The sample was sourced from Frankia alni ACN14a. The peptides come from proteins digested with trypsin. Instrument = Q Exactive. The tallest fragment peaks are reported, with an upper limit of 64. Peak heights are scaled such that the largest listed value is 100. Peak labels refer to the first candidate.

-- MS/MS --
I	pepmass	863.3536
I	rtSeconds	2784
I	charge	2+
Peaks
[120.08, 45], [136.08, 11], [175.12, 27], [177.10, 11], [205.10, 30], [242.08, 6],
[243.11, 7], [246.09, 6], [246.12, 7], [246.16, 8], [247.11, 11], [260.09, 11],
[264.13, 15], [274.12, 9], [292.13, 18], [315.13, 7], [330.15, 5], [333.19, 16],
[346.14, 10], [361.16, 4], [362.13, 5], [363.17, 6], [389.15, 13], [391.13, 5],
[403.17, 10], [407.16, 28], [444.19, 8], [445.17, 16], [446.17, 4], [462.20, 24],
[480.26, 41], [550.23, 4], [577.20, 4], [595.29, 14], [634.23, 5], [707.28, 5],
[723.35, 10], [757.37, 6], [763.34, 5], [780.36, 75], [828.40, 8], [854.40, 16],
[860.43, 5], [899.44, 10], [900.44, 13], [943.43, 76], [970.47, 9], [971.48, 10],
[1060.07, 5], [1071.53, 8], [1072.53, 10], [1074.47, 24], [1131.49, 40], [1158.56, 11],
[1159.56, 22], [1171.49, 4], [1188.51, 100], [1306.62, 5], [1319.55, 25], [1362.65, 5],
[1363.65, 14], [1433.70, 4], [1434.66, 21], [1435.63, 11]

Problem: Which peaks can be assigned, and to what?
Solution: imm F at 120.08, imm Y at 136.08, y1 at 175.12, a2 at 177.10, b2 at 205.10, internal GSD-H2O at 242.08, internal MGG at 246.09, y2 at 246.16, internal GSD at 260.09, a3 at 264.13, b3-H2O at 274.12, b3 at 292.13, y3 at 333.19, b4-H2O at 389.15, internal GSDM at 391.13, b4 at 407.16, y4 at 480.26, y5 at 595.29, b7-H2O at 634.23, y6 at 723.35, y7-NH3 at 763.34, y7 at 780.36, y8 at 943.43, y9 at 1074.47, y10 at 1131.49, y11-NH3 at 1171.49, y11 at 1188.51, y12 at 1319.55

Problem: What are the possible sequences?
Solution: FGSDMGGMYGQDFSAR, 99%
Likely co-fragmented peptide: QYAGFSTAAASNAFYR (2+), giving y6 at 757.37, y7 at 828.40, y8 at 899.44, y9 at 970.47, y10 at 1071.53, y11 at 1158.56, y13 at 1362.65